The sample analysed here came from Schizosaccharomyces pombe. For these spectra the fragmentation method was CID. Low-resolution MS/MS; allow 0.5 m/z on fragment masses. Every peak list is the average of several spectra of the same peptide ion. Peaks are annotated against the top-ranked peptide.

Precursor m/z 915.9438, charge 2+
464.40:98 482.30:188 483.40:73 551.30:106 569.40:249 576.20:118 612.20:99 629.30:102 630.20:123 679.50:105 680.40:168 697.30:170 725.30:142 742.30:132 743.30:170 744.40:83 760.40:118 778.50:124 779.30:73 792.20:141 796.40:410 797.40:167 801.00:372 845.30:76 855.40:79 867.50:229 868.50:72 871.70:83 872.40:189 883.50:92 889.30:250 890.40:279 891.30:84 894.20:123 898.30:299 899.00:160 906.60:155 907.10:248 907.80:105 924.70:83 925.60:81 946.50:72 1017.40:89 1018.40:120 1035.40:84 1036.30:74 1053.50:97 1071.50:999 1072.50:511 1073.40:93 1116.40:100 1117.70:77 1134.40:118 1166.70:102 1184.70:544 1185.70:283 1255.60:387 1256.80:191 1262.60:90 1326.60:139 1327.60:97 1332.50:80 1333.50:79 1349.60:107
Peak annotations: 482.30 [y4]; 569.40 [y5 +S]; 697.30 [y6 +Q]; 796.40 [y7 +V]; 867.50 [y8 +A]; 1071.50 [y10 +FG]; 1184.70 [y11 +L]; 1255.60 [y12 +A]; 1326.60 [y13 +A]; 801.00 [y15²⁺ +C[Carbamidomethyl]N]; 576.20 [b5]; 760.40 [b7 +AL]; 1035.40 [b10 +FGA]; 1134.40 [b11 +V]; 1262.60 [b12 +Q]; 1349.60 [b13 +S]; 551.30 [y5-H2O]; 1053.50 [y10-H2O]; 629.30 [b6-H2O]; 630.20 [b6-NH3]; 742.30 [b7-H2O]; 743.30 [b7-NH3]; 889.30 [b8-H2O]; 890.40 [b8-NH3]; 946.50 [b9-H2O]; 1017.40 [b10-H2O]; 1018.40 [b10-NH3]; 1116.40 [b11-H2O]; 1117.70 [b11-NH3]; 1332.50 [b13-NH3]; 907.10 [parent-H2O²⁺]; 483.40 [y4 13C]; 744.40 [b7-NH3 13C]; 797.40 [y7 13C]; 868.50 [y8 13C]; 891.30 [b8-NH3 13C]; 1072.50 [y10 13C]; 1185.70 [y11 13C]; 1327.60 [y13 13C]; 1333.50 [b13-NH3 13C]
Sequence: TEC[Carbamidomethyl]NAALFGAVQSPTHK
Estimated probability: 99%
Not ruled out: -
Mods: carbamidomethylation on C3
Formula: C78H123N23O26S
Backbone bonds with an ion: 10 of 16
Organism: Schizosaccharomyces pombe
Order not shown by the fragments: T1-E2, C3-N4, F8-G9, P14-K17